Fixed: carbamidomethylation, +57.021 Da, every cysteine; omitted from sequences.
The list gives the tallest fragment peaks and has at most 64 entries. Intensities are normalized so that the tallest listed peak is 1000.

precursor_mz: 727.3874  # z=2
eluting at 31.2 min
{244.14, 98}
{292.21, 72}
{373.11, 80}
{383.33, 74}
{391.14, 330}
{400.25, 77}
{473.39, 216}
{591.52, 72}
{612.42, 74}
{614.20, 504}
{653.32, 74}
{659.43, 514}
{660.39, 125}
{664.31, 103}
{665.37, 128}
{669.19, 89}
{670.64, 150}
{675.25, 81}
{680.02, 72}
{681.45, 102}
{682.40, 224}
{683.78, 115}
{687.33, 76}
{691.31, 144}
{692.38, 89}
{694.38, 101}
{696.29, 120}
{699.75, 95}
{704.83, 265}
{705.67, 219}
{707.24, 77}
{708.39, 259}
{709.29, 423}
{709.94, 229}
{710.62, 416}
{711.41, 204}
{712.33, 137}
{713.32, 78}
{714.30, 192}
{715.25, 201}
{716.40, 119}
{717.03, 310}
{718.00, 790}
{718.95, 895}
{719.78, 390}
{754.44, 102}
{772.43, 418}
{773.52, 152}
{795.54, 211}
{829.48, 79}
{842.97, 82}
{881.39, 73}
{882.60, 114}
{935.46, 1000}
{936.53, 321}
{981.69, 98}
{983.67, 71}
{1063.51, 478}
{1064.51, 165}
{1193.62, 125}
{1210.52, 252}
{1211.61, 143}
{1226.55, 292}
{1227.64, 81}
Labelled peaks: 244.14 y2 +PK | 473.39 y4 +TQ | 659.43 y6 +GE | 772.43 y7 +L | 935.46 y8 +Y | 1063.51 y9 +K | 1226.55 y10 +Y | 614.20 y10(2+) | 670.64 y11(2+) +L | 391.14 b3 +NLY | 682.40 b5 +KY | 795.54 b6 +L | 981.69 b8 +GE | 1210.52 b10 +TQ | 754.44 y7-H2O | 373.11 b3-H2O | 664.31 b5-H2O | 665.37 b5-NH3 | 1193.62 b10-NH3 | 718.00 parent-H2O(2+) | 660.39 y6 isotope | 773.52 y7 isotope | 936.53 y8 isotope | 1211.61 b10 isotope | 1227.64 y10 isotope
Leading candidate: NLYKYLGETQPK, 99%
PTMs: none
Chemical formula: C67H104N16O20
Calculated mass: 1452.7613 Da
Bonds covered: 8 of 11
Source protein: Deoxynucleoside triphosphate triphosphohydrolase SAMHD1 (Samhd1, Q60710)
Taxon: Mus musculus

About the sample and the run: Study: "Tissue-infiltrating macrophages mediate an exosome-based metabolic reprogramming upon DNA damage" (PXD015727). The sample was prepared from Mus musculus. Digested with trypsin. Measured on LTQ Orbitrap. Fragment m/z values are accurate only to about 0.5.